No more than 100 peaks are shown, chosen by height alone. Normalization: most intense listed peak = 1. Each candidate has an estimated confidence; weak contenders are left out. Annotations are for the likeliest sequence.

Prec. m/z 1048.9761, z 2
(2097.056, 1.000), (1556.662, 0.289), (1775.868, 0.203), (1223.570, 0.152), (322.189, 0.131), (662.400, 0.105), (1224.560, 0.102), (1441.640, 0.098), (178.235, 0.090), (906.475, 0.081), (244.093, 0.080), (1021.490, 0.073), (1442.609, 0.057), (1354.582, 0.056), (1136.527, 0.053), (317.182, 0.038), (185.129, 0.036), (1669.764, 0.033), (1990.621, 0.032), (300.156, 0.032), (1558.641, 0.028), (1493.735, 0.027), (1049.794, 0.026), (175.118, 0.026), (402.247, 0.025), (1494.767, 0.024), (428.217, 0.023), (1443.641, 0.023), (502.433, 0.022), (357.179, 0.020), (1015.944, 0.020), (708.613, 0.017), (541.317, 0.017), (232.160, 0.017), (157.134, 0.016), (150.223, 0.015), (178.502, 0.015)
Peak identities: 157.134 = a2+ | 175.118 = y1+ | 185.129 = b2+ | 300.156 = b3+ | 357.179 = int(DQL) | 402.247 = y3+ | 428.217 = b4+ | 662.400 = y5+ | 906.475 = y7+ | 1021.490 = y8+ | 1136.527 = y9+ | 1223.570 = y10+ | 1354.582 = y11+ | 1441.640 = y12+ | 1556.662 = y13+ | 1669.764 = y14+
Proposed peptides: {"LADQLDSMSDDEDFLNIR": "confident"}
Modifications: none
Chemical formula: C87H137N23O35S
Monoisotopic mass: 2095.9368 Da
Mass error: +0.4 ppm
Bond coverage: 13 of 17
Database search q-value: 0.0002
Protein: Zinc finger CCCH domain-containing protein 14 (LOC113495671, A0A7E5VPS4)

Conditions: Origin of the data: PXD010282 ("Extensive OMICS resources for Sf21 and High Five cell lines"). The study covers Spodoptera frugiperda and Trichoplusia ni. Experimental condition: strain: High Five; material: cells; extract: tryptic peptides, high pH reversed-phase prefractionated; method: MaxQuant Andromeda peak list, HCD FTMS. Protein digestion was performed with trypsin. Note that fragments of known charge are reported as if singly charged.